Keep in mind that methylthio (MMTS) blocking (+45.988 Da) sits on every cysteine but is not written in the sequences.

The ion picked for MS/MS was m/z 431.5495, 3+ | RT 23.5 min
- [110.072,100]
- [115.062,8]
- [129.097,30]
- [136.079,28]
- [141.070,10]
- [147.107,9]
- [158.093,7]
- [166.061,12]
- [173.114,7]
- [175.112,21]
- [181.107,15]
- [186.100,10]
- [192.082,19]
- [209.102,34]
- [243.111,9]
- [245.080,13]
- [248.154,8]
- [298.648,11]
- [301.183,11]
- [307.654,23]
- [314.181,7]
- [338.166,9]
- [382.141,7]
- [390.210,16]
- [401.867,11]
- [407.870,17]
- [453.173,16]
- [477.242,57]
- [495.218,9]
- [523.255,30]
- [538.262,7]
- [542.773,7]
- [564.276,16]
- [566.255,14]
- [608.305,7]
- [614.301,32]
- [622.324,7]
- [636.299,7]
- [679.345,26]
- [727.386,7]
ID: AHEDIIHSSGAR
Confidence: near certain
PTMs: none | Theoretical neutral mass: 1291.6269 Da | Intensity explained: 57% | Bond coverage: 7 of 11 | Observed mass: 1291.627 Da | Residues the ladder does not order: E3-D4, S9-R12
Peak labels: 110.07 is imm H | 477.24 is y5 | 209.10 is b2 | 614.30 is y6 | 679.35 is b6 | 307.65 is y6 2+ | 407.87 is y11 3+ | 390.21 is y4 | 453.17 is b4 | 181.11 is a2 | 566.26 is b5 | 298.65 is y6-H2O 2+ | 495.22 is internal HEDI | 727.39 is y7 | 158.09 is y1-NH3 | 538.26 is a5 | 542.77 is y10 2+

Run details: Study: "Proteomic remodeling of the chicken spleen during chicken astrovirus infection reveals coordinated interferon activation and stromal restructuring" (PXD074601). Sample species: Gallus gallus. For digestion, trypsin was used. Analysis was carried out on Q Exactive.